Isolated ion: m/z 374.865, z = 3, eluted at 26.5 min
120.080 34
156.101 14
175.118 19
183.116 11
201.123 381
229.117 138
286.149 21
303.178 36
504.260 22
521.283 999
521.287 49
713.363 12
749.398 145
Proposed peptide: VTTVFNSAQR
ID confidence: strong
Formula: C48H79N15O16; Bond coverage: 4 of 9; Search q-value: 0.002; Measured neutral mass: 1121.573 Da
Matched peaks: 201.123 [b2], 749.398 [b7], 303.178 [y2], 120.080 [F immonium], 286.149 [y2-NH3], 175.118 [y1], 183.116 [b2-H2O]

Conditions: The protease used was trypsin.